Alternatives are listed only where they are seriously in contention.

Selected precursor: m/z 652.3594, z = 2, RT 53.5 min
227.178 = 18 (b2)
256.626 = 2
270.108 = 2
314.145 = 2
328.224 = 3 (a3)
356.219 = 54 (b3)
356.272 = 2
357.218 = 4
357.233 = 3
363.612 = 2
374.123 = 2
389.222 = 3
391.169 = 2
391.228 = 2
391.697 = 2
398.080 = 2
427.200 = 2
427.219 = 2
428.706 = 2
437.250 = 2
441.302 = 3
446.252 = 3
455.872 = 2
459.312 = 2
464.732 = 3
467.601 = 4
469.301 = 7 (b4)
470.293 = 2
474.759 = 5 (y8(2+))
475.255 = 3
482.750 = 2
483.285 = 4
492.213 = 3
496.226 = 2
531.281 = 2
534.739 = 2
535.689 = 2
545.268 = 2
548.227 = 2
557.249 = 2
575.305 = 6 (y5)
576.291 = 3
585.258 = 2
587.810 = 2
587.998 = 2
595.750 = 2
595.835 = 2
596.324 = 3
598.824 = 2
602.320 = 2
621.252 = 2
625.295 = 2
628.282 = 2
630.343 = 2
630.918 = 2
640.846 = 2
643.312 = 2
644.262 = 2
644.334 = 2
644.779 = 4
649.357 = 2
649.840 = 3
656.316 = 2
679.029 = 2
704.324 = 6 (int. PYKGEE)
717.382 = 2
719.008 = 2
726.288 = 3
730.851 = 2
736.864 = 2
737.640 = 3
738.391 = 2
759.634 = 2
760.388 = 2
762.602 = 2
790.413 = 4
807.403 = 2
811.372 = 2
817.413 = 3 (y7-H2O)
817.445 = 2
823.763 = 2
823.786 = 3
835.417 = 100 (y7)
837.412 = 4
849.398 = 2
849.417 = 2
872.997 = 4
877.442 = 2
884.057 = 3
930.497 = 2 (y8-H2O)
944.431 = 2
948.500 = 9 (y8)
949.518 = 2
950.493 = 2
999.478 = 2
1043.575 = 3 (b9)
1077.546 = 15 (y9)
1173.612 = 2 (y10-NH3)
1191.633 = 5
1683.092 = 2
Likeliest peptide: ILEIPYKGEEL
Match probability: 99%
Other contenders: none found
PTMs: none
Elemental formula: C61H98N12O19
Calculated mass: 1302.7071 Da
Precursor error: -2.2 ppm
Share of listed intensity explained: 54%
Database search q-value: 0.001
Precursor neutral mass: 1302.704 Da
Residues the ladder does not order: P5-Y6, K7-E9, E10-L11

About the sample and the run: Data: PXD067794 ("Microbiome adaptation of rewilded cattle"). The sample was prepared from Bos taurus. Sample conditions: material: feces; setting: rewilded free-ranging herd, forest and coastal foraging; extract: microbial cell protein, in-gel tryptic digest. Digestion enzyme: trypsin. Acquisition was done on timsTOF Pro.